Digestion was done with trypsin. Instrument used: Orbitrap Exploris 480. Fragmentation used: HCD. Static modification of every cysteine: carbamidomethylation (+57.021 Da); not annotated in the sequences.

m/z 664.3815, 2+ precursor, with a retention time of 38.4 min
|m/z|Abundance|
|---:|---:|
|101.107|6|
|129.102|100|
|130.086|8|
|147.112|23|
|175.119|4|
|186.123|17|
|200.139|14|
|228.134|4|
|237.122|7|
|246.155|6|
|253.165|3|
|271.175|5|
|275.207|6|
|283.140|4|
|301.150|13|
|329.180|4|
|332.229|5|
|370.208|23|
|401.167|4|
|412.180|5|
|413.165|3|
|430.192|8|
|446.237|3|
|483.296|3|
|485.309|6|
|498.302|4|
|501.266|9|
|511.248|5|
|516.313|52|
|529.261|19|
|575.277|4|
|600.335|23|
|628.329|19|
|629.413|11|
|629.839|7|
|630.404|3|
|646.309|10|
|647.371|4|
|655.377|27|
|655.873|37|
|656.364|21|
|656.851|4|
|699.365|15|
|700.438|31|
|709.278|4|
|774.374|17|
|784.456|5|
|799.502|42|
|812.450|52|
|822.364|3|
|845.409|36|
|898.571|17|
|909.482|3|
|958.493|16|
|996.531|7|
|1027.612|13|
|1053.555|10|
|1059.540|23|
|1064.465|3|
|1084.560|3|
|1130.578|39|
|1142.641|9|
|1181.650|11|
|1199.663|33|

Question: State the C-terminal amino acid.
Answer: That is lysine (K).

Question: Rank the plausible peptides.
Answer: KGDEVVALPSGKK (near certain)

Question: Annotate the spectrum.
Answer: 101.11 [a1] | 129.10 [y1-H2O] | 130.09 [y1-NH3] | 147.11 [y1] | 186.12 [b2] | 275.21 [y2] | 283.14 [b3-H2O] | 301.15 [b3] | 332.23 [y3] | 370.21 [int(PSGK)] | 401.17 [int(GDEV)] | 412.18 [b4-H2O] | 413.17 [b4-NH3] | 430.19 [b4] | 498.30 [y5-H2O] | 501.27 [a5] | 511.25 [b5-H2O] | 516.31 [y5] | 529.26 [b5] | 600.34 [y12^2] | 628.33 [b6] | 655.38 [prec-H2O^2] | 655.87 [prec-NH3^2] | 699.37 [b7] | 700.44 [y7] | 784.46 [a8] | 799.50 [y8] | 812.45 [b8] | 898.57 [y9] | 996.53 [b10] | 1027.61 [y10] | 1053.56 [b11] | 1142.64 [y11] | 1181.65 [b12] | 1199.66 [y12]
Probable second peptide in the scan: AKATLAQAEAEAR (2+, m/z 665.36): 175.12 [y1] | 200.14 [b2] | 246.16 [y2] | 271.18 [b3] | 446.24 [y4] | 485.31 [b5] | 575.28 [y5] | 774.37 [y7] | 845.41 [y8] | 958.49 [y9] | 1059.54 [y10] | 1084.56 [b11] | 1130.58 [y11]